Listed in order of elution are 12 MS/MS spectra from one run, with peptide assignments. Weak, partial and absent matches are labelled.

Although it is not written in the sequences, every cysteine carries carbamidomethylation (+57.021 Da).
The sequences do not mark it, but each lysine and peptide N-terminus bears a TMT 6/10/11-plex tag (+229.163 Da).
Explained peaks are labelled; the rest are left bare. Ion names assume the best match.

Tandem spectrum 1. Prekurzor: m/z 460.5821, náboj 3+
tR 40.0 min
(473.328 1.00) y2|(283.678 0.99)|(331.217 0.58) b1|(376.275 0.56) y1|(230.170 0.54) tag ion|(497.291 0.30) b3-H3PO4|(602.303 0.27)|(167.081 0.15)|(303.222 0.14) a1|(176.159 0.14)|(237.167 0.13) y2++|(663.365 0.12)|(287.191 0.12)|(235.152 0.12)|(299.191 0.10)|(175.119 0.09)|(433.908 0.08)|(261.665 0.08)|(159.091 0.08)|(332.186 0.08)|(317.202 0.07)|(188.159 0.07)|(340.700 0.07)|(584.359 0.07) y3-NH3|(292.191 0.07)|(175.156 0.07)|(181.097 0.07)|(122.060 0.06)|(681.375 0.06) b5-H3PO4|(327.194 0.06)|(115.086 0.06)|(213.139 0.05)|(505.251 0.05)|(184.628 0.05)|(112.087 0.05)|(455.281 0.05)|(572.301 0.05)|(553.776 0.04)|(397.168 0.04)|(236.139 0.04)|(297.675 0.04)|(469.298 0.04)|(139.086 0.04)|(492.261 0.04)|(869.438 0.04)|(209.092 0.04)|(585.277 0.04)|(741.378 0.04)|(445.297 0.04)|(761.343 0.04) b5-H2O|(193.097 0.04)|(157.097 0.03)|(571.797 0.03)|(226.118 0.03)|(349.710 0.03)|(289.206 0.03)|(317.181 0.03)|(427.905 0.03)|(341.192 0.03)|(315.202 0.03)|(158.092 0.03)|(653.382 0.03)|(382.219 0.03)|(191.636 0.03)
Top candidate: TPS[+79.9663]PSQPK (0.95)
Cleavages seen: 3 of 7

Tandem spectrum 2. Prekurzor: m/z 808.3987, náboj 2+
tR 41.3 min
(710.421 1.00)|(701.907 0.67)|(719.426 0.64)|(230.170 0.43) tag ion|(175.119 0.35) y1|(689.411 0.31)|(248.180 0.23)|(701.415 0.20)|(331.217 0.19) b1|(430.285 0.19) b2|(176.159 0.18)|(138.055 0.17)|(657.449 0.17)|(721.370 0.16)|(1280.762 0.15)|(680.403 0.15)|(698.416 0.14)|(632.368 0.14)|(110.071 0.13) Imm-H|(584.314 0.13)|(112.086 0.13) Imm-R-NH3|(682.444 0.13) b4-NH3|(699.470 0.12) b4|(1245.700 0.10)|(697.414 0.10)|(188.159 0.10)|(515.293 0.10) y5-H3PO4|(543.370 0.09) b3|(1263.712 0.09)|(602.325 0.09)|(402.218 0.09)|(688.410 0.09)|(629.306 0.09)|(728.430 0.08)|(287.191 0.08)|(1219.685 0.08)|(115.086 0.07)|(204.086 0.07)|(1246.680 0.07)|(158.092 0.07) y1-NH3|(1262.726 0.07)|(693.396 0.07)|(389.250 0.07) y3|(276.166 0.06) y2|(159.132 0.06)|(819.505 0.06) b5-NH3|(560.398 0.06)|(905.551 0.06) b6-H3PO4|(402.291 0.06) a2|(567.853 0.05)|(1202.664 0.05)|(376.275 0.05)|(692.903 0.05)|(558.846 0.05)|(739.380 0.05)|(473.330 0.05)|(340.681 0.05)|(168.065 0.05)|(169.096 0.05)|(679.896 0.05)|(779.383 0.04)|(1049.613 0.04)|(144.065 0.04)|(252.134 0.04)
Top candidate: TVLRHS[+79.9663]GS[+79.9663]LTR (0.98)
Cleavages seen: 7 of 10

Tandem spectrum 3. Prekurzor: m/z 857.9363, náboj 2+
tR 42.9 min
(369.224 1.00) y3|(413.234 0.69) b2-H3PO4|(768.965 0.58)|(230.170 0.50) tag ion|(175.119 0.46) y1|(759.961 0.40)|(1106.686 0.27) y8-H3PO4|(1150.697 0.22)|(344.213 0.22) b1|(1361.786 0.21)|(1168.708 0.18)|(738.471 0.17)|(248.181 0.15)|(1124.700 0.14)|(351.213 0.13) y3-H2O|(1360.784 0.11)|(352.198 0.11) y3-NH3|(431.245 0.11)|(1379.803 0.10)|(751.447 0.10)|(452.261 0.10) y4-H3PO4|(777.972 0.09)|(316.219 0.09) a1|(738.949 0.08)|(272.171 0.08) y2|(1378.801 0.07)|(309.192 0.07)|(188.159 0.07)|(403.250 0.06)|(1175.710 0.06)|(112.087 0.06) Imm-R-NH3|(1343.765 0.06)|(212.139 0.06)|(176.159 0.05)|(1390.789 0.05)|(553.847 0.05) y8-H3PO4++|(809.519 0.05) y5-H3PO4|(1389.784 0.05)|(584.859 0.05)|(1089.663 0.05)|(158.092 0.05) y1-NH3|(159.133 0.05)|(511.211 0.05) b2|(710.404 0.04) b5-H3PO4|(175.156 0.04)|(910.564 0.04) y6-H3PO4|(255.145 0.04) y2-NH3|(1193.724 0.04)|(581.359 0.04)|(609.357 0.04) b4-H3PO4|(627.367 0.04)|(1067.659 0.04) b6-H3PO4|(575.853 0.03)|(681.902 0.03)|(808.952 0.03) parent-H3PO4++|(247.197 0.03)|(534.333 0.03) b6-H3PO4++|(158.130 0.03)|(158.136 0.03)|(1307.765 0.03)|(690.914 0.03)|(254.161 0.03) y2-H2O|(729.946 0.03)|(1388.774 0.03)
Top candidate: NS[+79.9663]PVTKT[+79.9663]PPR (0.99)
Cleavages seen: 5 of 9

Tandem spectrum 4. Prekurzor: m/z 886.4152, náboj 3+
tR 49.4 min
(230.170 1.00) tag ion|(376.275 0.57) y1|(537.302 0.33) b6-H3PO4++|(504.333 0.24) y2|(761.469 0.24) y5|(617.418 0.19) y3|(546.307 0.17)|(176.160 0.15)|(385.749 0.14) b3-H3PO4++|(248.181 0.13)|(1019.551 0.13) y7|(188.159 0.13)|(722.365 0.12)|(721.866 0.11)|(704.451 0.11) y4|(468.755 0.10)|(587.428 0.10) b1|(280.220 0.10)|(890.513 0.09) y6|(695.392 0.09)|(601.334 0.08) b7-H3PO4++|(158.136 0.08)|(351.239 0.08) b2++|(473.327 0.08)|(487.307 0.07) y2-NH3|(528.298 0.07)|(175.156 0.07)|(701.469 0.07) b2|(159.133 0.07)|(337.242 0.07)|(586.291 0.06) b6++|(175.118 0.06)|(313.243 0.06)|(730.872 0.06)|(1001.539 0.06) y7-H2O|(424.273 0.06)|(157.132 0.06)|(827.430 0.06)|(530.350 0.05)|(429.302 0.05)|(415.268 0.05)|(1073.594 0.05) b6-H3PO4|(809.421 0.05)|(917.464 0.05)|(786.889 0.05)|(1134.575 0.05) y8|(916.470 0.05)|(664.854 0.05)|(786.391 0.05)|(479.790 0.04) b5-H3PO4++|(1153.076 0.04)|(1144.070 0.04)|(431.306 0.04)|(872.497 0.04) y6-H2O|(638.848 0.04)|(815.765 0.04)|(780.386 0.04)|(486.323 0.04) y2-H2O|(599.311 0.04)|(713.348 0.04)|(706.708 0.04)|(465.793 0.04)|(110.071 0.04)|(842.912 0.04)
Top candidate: KNS[+79.9663]STDQGS[+79.9663]DEEGSLQK (0.90); else KNSS[+79.9663]TDQGS[+79.9663]DEEGSLQK (0.05); else KNSST[+79.9663]DQGS[+79.9663]DEEGSLQK (0.05)
The peaks do not settle the modification site.
Cleavages seen: 11 of 16

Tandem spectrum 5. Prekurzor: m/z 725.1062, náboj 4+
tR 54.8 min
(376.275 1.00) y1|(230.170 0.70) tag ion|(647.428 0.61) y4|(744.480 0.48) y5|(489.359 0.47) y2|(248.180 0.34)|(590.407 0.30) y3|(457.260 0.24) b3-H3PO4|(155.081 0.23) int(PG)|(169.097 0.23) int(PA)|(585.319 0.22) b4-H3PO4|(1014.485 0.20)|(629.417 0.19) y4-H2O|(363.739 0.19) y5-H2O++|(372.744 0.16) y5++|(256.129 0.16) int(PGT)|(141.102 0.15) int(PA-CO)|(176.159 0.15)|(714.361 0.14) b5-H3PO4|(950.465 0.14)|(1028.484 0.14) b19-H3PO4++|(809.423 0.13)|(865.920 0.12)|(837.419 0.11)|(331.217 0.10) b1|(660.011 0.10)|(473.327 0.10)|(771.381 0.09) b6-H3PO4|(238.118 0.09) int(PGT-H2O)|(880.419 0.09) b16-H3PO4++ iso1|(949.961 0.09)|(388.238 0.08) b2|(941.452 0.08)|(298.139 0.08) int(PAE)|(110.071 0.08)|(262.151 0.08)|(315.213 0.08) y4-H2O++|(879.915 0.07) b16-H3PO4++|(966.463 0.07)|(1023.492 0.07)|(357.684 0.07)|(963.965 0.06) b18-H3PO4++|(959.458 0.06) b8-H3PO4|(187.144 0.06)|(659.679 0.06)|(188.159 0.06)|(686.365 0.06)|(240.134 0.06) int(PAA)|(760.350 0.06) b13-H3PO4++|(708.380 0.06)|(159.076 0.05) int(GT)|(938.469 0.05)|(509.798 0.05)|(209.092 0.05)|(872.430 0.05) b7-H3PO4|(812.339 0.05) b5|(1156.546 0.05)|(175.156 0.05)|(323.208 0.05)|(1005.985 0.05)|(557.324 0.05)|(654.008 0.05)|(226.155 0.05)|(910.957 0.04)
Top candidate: TGS[+79.9663]QEGTSMEGSRPAAPAEPGTLK (0.99)
Cleavages seen: 8 of 23

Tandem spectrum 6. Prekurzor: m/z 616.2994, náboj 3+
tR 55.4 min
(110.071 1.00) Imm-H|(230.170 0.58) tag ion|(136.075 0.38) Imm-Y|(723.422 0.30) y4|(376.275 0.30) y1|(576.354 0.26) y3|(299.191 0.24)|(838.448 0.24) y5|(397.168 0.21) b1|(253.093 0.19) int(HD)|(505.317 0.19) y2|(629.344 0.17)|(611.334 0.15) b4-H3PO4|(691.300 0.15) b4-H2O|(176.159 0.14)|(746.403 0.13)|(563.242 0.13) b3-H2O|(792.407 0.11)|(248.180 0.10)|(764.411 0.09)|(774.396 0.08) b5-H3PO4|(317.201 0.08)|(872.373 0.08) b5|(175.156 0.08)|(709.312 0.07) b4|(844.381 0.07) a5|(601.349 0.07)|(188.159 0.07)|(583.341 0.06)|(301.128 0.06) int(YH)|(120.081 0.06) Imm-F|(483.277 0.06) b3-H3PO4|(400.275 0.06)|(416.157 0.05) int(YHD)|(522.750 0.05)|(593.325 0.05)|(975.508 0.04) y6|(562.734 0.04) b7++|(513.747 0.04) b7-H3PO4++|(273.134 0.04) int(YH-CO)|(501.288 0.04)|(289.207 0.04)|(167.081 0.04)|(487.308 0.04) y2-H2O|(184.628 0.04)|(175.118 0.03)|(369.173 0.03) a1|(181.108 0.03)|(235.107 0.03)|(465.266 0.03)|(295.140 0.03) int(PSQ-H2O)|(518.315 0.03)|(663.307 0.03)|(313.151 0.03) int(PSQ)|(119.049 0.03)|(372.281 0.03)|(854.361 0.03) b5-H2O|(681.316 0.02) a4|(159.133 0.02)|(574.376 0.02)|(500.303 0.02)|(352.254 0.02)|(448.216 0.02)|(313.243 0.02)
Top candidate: S[+79.9663]PSQYHDFAEK (0.99)
Cleavages seen: 8 of 10

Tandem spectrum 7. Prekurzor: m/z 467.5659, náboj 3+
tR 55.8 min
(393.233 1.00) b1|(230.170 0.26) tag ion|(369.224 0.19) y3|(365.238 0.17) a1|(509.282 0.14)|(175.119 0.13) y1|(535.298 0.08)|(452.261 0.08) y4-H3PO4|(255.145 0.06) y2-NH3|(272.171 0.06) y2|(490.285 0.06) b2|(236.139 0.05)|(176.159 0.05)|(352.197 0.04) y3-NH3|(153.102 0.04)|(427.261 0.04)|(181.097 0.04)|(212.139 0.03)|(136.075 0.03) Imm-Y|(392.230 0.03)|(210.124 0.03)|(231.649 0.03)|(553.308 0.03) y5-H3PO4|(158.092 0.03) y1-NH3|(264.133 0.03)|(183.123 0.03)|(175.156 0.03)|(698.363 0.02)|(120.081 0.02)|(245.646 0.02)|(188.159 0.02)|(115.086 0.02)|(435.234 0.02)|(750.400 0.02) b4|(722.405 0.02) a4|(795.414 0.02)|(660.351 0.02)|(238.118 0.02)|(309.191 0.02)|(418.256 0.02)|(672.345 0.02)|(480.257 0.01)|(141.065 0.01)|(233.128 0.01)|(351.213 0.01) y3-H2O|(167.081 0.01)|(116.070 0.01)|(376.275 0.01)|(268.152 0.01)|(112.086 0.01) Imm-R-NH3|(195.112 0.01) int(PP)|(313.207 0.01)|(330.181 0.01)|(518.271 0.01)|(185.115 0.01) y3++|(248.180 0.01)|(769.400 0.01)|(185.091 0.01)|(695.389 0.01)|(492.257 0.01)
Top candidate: YPPYTT[+79.9663]PPR (0.95)
Cleavages seen: 6 of 8

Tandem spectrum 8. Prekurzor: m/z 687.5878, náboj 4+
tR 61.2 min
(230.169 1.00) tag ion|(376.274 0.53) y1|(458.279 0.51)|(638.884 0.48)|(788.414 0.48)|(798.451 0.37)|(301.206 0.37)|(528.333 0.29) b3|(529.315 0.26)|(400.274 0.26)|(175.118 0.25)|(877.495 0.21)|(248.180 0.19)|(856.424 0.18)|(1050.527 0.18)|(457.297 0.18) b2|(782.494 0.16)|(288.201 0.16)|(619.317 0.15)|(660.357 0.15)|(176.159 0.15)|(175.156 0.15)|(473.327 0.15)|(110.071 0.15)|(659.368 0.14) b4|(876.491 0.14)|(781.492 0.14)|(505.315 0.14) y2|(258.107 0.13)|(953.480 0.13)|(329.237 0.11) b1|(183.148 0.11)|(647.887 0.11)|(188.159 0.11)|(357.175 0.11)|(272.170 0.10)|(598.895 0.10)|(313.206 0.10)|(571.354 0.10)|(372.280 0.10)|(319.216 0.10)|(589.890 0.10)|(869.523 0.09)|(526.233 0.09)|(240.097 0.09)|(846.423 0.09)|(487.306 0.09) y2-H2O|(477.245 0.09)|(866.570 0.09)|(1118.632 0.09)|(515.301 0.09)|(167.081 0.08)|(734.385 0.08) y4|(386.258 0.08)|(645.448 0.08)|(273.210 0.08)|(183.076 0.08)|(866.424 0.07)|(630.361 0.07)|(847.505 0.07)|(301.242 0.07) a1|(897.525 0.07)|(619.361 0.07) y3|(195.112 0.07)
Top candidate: VQAMQIS[+79.9663]SEKEEDDNEK (0.65); else VQAMQISS[+79.9663]EKEEDDNEK (0.35)
The peaks do not settle the modification site.

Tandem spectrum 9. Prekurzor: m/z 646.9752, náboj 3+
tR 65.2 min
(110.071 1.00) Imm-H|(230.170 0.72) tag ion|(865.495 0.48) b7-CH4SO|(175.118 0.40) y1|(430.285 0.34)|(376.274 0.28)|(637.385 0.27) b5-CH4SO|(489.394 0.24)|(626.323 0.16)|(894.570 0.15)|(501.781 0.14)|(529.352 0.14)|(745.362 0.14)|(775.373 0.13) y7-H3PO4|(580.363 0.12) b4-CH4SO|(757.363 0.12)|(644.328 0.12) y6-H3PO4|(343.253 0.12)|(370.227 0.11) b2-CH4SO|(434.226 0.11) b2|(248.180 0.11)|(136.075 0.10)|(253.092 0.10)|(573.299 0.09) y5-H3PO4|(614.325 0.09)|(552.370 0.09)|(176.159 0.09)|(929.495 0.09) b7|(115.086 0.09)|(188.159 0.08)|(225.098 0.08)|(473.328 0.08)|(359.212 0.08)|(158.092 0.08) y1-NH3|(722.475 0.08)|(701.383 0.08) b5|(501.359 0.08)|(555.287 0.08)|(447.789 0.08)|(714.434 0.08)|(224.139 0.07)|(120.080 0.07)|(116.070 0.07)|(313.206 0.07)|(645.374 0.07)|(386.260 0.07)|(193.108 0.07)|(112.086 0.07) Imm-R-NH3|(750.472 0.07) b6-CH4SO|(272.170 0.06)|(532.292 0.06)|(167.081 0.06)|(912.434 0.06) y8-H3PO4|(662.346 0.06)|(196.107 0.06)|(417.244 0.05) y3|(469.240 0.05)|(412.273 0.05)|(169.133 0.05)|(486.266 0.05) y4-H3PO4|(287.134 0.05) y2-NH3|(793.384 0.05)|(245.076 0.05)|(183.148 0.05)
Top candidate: M[+15.9949]GPLGLDHMASS[+79.9663]IER (0.85); else M[+15.9949]GPLGLDHMAS[+79.9663]SIER (0.10)
The peaks do not settle the modification site.
Cleavages seen: 5 of 14

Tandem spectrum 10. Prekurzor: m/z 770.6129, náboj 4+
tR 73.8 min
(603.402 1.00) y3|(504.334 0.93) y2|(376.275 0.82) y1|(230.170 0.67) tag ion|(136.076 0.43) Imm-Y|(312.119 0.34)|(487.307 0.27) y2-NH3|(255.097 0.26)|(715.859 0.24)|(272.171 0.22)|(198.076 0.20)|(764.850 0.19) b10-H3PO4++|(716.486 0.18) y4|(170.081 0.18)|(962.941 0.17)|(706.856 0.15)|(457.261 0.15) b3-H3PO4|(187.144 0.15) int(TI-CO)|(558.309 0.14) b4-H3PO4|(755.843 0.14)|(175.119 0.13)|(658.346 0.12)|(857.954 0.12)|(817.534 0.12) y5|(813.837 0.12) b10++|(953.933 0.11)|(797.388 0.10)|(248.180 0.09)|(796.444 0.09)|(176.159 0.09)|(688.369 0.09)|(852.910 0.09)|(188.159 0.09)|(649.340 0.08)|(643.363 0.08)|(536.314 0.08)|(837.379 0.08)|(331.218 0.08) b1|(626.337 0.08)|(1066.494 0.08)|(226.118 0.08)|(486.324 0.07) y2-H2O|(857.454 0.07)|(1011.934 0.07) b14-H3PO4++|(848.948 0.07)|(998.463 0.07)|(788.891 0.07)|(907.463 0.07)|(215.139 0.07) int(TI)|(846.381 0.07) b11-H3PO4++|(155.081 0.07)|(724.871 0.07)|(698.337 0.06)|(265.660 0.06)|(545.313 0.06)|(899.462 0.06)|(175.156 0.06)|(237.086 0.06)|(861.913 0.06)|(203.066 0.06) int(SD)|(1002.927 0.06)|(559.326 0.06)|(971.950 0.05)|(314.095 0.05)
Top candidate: TGS[+79.9663]TS[+79.9663]SKEDDYESDAATIVQK (0.40); else TGS[+79.9663]TSS[+79.9663]KEDDYESDAATIVQK (0.35); else TGST[+79.9663]S[+79.9663]SKEDDYESDAATIVQK (0.05)
The peaks do not settle the modification site.

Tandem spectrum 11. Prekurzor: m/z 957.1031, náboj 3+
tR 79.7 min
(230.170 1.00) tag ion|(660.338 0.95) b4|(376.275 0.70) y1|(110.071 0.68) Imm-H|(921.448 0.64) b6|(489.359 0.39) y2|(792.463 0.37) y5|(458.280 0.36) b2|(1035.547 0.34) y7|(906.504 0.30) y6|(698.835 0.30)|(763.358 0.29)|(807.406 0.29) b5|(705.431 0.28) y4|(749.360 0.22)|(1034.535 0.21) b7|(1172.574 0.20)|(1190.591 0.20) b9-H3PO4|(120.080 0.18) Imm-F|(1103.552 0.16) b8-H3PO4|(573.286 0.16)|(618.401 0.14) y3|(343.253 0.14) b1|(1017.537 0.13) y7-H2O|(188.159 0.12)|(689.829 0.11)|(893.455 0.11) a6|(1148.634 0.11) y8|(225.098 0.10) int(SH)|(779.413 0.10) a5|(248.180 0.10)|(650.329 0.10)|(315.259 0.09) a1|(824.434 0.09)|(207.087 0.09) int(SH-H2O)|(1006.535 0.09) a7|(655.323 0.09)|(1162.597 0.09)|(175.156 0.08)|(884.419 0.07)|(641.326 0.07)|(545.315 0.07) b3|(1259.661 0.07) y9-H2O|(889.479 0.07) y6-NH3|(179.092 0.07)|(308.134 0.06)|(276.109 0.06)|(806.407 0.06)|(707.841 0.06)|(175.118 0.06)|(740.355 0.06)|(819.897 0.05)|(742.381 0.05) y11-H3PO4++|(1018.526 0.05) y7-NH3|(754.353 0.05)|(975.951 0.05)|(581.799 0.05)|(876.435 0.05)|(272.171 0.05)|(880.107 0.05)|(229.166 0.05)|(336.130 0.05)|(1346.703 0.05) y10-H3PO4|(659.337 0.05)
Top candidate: LDSDFNIS[+79.9663]SHS[+79.9663]ELENSSELK (0.70); else LDSDFNISS[+79.9663]HS[+79.9663]ELENSSELK (0.30)
The peaks do not settle the modification site.

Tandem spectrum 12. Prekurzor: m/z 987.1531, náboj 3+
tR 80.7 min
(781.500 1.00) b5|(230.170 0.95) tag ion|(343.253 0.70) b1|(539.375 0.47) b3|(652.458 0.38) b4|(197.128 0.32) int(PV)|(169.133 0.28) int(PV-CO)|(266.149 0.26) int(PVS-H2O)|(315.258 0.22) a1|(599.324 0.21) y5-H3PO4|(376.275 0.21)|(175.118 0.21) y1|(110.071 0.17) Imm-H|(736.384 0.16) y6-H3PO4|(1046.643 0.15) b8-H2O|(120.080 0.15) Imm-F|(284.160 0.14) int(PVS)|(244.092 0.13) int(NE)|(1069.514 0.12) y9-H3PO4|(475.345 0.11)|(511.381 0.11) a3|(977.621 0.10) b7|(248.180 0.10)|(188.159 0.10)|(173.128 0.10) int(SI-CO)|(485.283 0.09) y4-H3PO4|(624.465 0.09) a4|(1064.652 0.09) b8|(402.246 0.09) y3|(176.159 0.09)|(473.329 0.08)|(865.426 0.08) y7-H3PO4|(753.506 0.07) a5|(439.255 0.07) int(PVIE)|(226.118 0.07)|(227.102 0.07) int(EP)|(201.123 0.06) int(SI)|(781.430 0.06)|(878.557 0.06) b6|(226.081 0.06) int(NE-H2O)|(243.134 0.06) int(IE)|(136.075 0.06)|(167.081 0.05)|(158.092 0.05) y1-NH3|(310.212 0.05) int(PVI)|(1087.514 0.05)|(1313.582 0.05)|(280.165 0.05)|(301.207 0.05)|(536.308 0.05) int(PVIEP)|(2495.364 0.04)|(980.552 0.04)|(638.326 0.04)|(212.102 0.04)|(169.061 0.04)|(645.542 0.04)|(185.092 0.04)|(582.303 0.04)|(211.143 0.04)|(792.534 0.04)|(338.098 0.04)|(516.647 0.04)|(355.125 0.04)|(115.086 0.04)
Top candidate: LPVIEPVSINEENEGFEHNT[+79.9663]QVR (0.99)
Cleavages seen: 9 of 22

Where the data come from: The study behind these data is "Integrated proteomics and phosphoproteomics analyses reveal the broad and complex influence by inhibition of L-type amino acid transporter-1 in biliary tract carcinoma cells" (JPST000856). This sample is of Homo sapiens origin. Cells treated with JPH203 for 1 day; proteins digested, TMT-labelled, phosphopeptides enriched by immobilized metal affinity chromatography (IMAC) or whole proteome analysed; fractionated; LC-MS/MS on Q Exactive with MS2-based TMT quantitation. The sample: strain: KKU-213; material: biliary tract cancer cells; extract: IMAC phosphopeptide enrichment. Protease: trypsin. Instrument of acquisition: Q Exactive.